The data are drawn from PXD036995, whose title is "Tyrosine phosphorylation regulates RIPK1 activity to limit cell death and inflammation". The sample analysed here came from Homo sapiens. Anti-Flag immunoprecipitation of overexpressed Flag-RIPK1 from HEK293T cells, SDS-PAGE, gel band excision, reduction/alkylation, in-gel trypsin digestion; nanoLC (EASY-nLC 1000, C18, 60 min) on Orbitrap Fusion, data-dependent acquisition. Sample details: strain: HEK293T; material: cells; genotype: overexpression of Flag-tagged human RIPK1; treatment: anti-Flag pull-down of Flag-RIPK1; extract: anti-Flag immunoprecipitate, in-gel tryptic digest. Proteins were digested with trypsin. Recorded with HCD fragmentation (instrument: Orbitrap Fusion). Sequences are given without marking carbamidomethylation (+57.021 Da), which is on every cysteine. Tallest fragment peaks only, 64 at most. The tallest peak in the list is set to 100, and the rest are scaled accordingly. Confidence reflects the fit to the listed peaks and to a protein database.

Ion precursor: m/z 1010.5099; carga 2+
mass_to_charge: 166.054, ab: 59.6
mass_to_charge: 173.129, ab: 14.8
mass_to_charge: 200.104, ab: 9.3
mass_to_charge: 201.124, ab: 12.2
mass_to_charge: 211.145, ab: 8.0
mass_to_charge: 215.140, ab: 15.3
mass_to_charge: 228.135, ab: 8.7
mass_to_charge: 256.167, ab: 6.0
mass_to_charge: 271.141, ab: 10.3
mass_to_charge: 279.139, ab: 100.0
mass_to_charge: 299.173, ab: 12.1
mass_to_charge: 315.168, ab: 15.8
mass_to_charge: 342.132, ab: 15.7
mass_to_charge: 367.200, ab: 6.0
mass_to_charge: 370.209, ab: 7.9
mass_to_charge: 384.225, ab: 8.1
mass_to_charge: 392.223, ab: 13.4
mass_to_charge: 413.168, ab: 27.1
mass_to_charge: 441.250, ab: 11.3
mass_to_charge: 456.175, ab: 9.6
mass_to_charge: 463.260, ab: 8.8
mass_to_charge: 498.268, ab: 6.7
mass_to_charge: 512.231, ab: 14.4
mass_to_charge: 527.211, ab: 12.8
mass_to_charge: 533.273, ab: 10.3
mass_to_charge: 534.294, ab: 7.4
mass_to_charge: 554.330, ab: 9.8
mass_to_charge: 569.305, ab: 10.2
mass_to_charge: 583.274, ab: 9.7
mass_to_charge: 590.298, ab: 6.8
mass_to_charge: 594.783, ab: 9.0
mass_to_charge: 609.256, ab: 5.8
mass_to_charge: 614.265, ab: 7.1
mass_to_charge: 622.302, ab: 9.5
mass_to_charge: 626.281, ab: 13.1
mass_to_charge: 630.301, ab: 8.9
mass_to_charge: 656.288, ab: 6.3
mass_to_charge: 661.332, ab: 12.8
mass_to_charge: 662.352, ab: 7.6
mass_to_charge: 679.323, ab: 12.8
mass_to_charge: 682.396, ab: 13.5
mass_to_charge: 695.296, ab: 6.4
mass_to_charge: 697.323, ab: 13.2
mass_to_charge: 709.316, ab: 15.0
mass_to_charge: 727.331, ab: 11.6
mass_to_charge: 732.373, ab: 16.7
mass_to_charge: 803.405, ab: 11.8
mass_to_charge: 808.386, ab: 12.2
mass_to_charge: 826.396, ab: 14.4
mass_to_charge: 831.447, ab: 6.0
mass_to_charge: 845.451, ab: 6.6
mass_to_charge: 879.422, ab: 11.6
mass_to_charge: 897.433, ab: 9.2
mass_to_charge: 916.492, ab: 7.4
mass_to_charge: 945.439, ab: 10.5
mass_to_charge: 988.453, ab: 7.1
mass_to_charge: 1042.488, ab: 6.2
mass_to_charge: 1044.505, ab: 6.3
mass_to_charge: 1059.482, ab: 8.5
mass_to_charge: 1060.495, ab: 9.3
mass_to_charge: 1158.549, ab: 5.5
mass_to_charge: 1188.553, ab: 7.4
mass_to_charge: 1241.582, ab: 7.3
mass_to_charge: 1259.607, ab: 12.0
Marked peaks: 166.054: y1+ | 173.129: a2+ | 200.104: QA internal | 201.124: b2+ | 215.140: y2-CH4SO+ | 228.135: IN internal | 256.167: AAI internal | 271.141: QAA internal | 279.139: y2+ | 299.173: AVQ internal | 315.168: b3+ | 342.132: PDE internal | 370.209: AAVQ internal | 384.225: QAAI internal | 392.223: y3+ | 413.168: PDEA internal | 456.175: NPDE internal | 463.260: y4+ | 534.294: y5+ | 583.274: PDEAVA internal | 656.288: b6+ | 662.352: y6+ | 709.316: b7-H2O+ | 727.331: b7+ | 808.386: b8-H2O+ | 826.396: b8+ | 879.422: b9-H2O+ | 897.433: b9+ | 1042.488: b10-H2O+ | 1060.495: b10+ | 1188.553: b12+ | 1241.582: b13-H2O+ | 1259.607: b13+
Peptide call: SINPDEAVAYGAAVQAAILM[+15.9949]
Assignment confidence: 99%
Not ruled out: n/a
Molecular formula: C88H142N22O30S
Calculated monoisotopic mass: 2018.9983 Da
Mass error: +3.4 ppm
Neutral mass: 2019.005 Da
Stretches of unproven order: S1-I2, P4-E6, G11-A12